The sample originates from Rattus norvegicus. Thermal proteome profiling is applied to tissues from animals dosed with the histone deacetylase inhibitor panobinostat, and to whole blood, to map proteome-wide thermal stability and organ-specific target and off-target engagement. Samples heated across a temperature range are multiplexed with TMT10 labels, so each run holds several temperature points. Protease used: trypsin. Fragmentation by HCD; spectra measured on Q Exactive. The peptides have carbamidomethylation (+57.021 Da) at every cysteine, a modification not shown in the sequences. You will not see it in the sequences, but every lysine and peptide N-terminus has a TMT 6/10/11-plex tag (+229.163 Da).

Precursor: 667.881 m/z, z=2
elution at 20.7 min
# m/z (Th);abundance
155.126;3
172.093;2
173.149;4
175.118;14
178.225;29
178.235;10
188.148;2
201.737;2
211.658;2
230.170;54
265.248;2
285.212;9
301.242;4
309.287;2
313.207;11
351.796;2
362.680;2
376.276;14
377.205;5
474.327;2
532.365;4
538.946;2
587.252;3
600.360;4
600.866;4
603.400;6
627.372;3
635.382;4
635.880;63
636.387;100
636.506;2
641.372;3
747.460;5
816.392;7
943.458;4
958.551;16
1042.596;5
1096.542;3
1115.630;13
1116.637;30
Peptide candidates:
- M[+15.9949]PNGSAGVK	0.90
PTMs: oxidation on M1
Backbone bonds with an ion: 5 of 8
Measured neutral mass: 1333.747 Da
Assigned peaks: 230.170 whole tag, 376.276 y(1), 377.205 b(1), 532.365 y(3), 603.400 y(4), 635.880 parent-CH4SO^2, 747.460 y(6), 958.551 y(8)